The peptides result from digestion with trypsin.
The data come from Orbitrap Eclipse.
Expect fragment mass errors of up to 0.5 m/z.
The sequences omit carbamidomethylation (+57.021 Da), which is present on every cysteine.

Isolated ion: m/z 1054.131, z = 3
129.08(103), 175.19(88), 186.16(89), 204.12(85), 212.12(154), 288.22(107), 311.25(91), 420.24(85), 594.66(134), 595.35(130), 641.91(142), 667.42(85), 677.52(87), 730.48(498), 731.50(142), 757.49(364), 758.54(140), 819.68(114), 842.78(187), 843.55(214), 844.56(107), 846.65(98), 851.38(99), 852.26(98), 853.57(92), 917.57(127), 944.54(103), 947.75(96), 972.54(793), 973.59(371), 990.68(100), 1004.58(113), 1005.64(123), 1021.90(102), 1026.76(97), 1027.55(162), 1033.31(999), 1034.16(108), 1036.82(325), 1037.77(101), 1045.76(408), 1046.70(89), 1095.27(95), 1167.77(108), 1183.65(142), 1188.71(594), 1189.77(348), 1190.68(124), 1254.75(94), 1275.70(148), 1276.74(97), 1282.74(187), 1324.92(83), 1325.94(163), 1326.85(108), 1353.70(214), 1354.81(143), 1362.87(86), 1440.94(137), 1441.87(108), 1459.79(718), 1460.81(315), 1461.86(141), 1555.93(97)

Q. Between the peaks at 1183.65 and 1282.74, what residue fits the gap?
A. Between the peaks lies a gap of 99.09, matching valine (V), for which the residue mass is 99.07.

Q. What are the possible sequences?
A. {"DAREEEIEPNVASNM[+15.9949]PSSPSSCPENELR": "very strong"}

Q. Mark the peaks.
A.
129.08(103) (none), 175.19(88) (y1), 186.16(89) (none), 204.12(85) (none), 212.12(154) (none), 288.22(107) (y2), 311.25(91) (none), 420.24(85) (none), 594.66(134) (none), 595.35(130) (none), 641.91(142) (b11^2), 667.42(85) (none), 677.52(87) (b12^2), 730.48(498) (b6 or y13^2), 731.50(142) (none), 757.49(364) (y6), 758.54(140) (y6 M+1), 819.68(114) (none), 842.78(187) (none), 843.55(214) (b7), 844.56(107) (b7 M+1), 846.65(98) (none), 851.38(99) (b15^2), 852.26(98) (none), 853.57(92) (none), 917.57(127) (y7), 944.54(103) (a8), 947.75(96) (none), 972.54(793) (b8), 973.59(371) (b8 M+1), 990.68(100) (none), 1004.58(113) (y8), 1005.64(123) (none), 1021.90(102) (none), 1026.76(97) (b19-H2O^2), 1027.55(162) (none), 1033.31(999) (none), 1034.16(108) (none), 1036.82(325) (none), 1037.77(101) (none), 1045.76(408) (none), 1046.70(89) (none), 1095.27(95) (y20^2), 1167.77(108) (none), 1183.65(142) (b10), 1188.71(594) (y10), 1189.77(348) (y10 M+1), 1190.68(124) (none), 1254.75(94) (a11), 1275.70(148) (y11), 1276.74(97) (y11 M+1), 1282.74(187) (b11), 1324.92(83) (none), 1325.94(163) (none), 1326.85(108) (none), 1353.70(214) (b12), 1354.81(143) (b12 M+1), 1362.87(86) (y12), 1440.94(137) (none), 1441.87(108) (none), 1459.79(718) (y13), 1460.81(315) (y13 M+1), 1461.86(141) (none), 1555.93(97) (none)

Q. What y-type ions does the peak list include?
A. y1, y2, y6, y7, y8, y10, y11, y12, y13 and y20.